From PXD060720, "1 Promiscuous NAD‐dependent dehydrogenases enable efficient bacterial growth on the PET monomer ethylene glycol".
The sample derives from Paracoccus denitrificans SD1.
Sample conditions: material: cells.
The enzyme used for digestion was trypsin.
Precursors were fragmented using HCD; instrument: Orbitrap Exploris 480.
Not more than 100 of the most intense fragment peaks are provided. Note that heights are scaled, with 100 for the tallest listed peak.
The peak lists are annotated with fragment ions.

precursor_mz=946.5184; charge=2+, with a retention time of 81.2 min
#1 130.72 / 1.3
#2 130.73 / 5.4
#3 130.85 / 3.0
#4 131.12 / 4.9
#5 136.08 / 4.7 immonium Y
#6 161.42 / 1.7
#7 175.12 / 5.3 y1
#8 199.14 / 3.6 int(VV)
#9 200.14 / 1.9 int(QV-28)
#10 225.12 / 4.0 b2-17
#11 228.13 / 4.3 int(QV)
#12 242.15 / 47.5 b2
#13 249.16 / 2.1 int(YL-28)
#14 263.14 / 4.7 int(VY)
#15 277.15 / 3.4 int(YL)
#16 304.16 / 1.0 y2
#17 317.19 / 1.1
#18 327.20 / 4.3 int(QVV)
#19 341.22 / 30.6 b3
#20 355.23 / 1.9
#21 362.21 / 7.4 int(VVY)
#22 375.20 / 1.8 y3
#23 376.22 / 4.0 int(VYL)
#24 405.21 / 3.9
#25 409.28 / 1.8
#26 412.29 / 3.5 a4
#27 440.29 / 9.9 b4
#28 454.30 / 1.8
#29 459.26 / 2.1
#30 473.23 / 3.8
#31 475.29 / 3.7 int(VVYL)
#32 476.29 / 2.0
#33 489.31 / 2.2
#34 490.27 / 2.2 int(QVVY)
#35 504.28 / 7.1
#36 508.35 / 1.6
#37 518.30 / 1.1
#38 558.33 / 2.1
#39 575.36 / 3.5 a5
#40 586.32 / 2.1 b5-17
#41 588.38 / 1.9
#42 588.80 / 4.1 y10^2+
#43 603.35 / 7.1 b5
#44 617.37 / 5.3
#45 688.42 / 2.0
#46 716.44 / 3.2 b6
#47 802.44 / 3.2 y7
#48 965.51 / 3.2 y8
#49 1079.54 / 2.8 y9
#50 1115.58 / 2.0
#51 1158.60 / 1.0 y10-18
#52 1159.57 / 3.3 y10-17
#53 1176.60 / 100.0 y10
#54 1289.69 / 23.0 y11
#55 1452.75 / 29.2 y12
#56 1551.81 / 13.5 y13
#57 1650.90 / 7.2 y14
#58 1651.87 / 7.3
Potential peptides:
- LQVVYLPNYNVTLAER (99%)
Formula: C87H138N22O25; Monoisotopic mass: 1891.0203 Da; Share of listed intensity explained: 84%; Protein: Alpha-1,4 glucan phosphorylase (Pden_4429, A1BAE9); Location: 604-619; Protein's organism: Paracoccus denitrificans